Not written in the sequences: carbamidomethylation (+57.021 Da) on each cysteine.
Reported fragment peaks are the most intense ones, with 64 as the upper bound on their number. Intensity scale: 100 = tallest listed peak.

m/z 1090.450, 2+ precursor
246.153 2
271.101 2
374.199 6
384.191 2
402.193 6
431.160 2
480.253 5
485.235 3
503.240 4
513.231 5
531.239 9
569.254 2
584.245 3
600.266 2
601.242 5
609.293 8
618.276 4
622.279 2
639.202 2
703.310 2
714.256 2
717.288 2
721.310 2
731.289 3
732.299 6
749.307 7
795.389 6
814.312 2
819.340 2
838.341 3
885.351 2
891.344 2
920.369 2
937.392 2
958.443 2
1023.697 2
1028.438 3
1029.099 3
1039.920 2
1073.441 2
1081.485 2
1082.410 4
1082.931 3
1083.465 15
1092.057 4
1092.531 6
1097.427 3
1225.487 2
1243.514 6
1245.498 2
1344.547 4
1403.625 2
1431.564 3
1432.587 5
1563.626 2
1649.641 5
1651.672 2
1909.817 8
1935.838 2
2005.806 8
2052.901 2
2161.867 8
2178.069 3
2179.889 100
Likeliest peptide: SSNLESMSTCGACWEAYAR, confident, 99%
Formula: C88H134N26O33S3 | Monoisotopic mass: 2178.8769 Da | Matched intensity: 66% | Cleavages seen: 13 of 18 | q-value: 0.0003 | Measured neutral mass: 2178.885 Da
Peaks accounted for: {"2179.89": "precursor", "1083.47": "y9", "531.24": "b5", "609.29": "y5", "2005.81": "b18", "749.31": "b7", "402.19": "b4", "795.39": "y6", "1243.51": "y10", "732.30": "b7-NH3", "601.24": "b6-NH3", "513.23": "b5-H2O", "1649.64": "y14", "480.25": "y4", "618.28": "b6", "1344.55": "y11", "1431.56": "y12", "1097.43": "b10", "731.29": "b7-H2O", "937.39": "b9", "246.15": "y2", "600.27": "b6-H2O", "271.10": "b3-H2O", "1225.49": "b12", "920.37": "b9-NH3", "384.19": "b4-H2O"}

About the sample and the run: Derived from Mus musculus. Conditions of this sample: material: sperm from caudal epididymis; time: 8 weeks old; multiplexed genotypes: Tmem232 knockout and wild type. Digest: trypsin. Spectrometer: timsTOF Pro. Charge deconvolution was applied to those fragments whose charge was readable.